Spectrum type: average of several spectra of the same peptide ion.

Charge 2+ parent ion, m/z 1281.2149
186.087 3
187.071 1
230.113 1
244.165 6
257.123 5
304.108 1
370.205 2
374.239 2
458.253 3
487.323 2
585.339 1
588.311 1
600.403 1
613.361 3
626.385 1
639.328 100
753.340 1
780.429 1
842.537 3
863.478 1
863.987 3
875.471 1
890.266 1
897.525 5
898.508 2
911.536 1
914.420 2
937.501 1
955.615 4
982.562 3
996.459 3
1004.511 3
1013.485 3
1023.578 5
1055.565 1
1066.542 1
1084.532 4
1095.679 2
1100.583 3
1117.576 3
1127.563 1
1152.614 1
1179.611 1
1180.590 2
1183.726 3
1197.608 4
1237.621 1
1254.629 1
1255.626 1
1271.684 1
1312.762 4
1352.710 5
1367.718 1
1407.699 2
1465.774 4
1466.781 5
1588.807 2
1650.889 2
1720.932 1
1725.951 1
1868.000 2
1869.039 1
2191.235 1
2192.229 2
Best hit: NAALPILFAALLAEEPVEIQN[Deamidated]VPK
ID confidence: moderate, 70%
Also possible: N[Deamidated]AALPILFAALLAEEPVEIQNVPK, very weak, 15%
The site of the modification is ambiguous.
Ion assignments, assuming the first:
- 186.087: b2+
- 244.165: y2+
- 257.123: b3+
- 370.205: b4+
- 458.253: y4+
- 911.536: b9+
- 982.562: b10+
- 1095.679: b11+
- 1466.781: y13+
- 1650.889: y15+
- 1869.039: y17+
- 2192.229: y20+

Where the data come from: Organism of origin: Escherichia coli. Fragmentation was done with HCD.